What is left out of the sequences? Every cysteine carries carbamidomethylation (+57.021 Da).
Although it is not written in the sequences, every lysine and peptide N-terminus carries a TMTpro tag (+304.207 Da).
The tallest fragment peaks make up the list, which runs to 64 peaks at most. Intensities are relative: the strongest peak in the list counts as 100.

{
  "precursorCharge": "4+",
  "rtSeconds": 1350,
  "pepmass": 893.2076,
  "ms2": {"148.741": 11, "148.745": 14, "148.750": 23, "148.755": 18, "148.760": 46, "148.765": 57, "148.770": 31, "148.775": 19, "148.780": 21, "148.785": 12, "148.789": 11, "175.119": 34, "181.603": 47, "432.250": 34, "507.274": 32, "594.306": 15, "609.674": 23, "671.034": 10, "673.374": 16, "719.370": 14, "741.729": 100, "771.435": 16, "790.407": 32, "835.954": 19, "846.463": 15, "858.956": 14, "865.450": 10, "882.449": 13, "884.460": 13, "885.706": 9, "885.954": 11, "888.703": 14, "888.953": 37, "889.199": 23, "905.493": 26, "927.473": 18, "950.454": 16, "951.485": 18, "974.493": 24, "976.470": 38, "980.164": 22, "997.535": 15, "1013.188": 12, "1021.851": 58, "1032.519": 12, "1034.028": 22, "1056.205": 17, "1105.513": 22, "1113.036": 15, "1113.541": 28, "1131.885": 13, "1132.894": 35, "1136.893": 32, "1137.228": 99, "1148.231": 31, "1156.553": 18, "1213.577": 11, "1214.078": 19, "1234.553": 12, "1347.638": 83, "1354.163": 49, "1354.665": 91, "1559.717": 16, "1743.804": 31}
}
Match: SDSLRPALNSPVERPSPDLEEGEASVQTER, secure
Mods: only the fixed ones; Molecular formula: C143[13C]7H246N42[15N]2O56; Monoisotopic mass: 3568.7930 Da; Share of listed intensity explained: 62%; From protein: E3 ubiquitin-protein ligase AMFR (Amfr, Q9R049); Position in protein: 507-536; Taxon: Mus musculus; Measured neutral mass: 3568.801 Da
Peak annotations: 175.119 y_1 | 432.250 b_5^2 | 507.274 b_2 | 594.306 b_3 | 609.674 b_14^3 | 671.034 b_16^3 | 673.374 b_10^2 | 719.370 y_6 | 741.729 b_18^3 | 771.435 b_12^2 | 790.407 y_7 | 835.954 b_13^2 | 846.463 b_5-NH3 | 865.450 b_21^3 | 884.460 b_22^3 | 888.703 parent-H2O^4 | 888.953 parent-NH3^4 | 889.199 parent-NH3^4 13C | 905.493 b_14-NH3^2 | 927.473 b_23^3 | 950.454 y_17^2 | 976.470 y_9 | 980.164 b_25^3 | 997.535 b_16-NH3^2 | 1013.188 b_26^3 | 1021.851 y_28^3 | 1105.513 y_10 | 1113.036 y_20^2 | 1113.541 y_20^2 13C | 1156.553 y_21^2 | 1213.577 y_22^2 | 1214.078 y_22^2 13C | 1234.553 y_11 | 1347.638 y_12 | 1354.163 y_25^2 | 1354.665 y_25^2 13C | 1559.717 y_14 | 1743.804 y_16

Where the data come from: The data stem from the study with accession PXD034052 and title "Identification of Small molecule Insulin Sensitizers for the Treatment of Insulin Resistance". Origin (species): Mus musculus. Recorded for this sample: multiplex: pooled TMTpro-16plex channels of mixed experimental conditions. Proteins were cut into peptides with trypsin. The peptide ions were fragmented by HCD; the mass spectrometer was Orbitrap Eclipse.